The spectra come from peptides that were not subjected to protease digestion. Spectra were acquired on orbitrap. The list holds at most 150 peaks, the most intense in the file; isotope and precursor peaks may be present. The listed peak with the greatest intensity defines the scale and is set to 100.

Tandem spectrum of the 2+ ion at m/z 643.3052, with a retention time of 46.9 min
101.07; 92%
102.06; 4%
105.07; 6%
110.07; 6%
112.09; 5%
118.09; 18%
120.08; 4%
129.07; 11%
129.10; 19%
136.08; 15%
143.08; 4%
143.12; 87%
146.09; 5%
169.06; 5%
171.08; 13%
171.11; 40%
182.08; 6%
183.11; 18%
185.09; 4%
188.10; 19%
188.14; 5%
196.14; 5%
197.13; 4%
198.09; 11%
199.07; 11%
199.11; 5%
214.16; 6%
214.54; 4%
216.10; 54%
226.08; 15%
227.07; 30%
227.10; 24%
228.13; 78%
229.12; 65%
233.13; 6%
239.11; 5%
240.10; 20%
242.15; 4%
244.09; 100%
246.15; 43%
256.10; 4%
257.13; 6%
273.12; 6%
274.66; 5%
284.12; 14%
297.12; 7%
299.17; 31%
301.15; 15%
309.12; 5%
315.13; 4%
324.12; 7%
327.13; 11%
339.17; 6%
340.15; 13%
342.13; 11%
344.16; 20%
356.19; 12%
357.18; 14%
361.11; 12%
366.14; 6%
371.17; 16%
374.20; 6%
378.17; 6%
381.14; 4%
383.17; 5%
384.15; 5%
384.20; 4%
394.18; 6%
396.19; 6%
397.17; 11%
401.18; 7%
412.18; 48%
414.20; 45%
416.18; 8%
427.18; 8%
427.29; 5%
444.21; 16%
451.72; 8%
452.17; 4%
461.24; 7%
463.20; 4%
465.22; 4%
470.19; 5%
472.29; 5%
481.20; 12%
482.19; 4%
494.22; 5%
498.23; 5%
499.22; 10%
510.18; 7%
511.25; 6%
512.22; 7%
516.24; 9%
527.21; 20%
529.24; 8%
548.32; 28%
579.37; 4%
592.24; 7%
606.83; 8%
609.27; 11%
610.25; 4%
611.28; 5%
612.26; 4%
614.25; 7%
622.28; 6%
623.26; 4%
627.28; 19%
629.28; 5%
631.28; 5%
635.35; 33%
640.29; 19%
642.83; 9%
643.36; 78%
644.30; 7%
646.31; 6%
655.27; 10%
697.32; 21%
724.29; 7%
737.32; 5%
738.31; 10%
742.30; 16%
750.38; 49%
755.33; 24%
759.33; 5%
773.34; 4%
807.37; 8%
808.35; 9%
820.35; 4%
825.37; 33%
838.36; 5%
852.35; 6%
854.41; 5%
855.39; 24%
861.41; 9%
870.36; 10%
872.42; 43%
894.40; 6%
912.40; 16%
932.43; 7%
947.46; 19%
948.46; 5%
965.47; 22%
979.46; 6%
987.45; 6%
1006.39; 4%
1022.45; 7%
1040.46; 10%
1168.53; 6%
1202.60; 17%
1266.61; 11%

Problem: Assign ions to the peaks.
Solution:
143.12	a2
228.13	y2-18
229.12	y2-17
412.18	internal PEGQ
414.20	b4
246.15	y2
872.42	y8
171.11	b2
825.37	b8
299.17	b3
855.39	y8-17
697.32	b7
344.16	internal QSQ
627.28	internal PEGQSQ
640.29	b6
118.09	y1
444.21	y4-17
912.40	b9
284.12	internal PEG
357.18	y3-17
356.19	y3-18
397.17	b4-17
342.13	internal DPE
1040.46	b10
499.22	internal PEGQS
808.35	b8-17
807.37	b8-18
297.12	internal EGQ-18
401.18	internal GQSQ
461.24	y4
324.12	internal DPE-18
1022.45	b10-18
622.28	b6-18
374.20	y3
646.31	y6
396.19	b4-18
511.25	b5
1168.53	b11
987.45	y9
894.40	b9-18
273.12	internal GQS
494.22	b5-17
470.19	internal QDPE
854.41	y8-18
629.28	y6-17
102.06	imm(E)
315.13	internal EGQ
623.26	b6-17

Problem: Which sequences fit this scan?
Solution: GLQDPEGQSQQV
Match confidence: 99%

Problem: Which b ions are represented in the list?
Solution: b2, b3, b4, b5, b6, b7, b8, b9, b10 and b11.

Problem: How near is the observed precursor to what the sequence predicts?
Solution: Theory gives m/z 643.3046; the error is then +1.0 ppm.

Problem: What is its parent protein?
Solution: Nestin (NES, P48681), residues 1037 to 1048.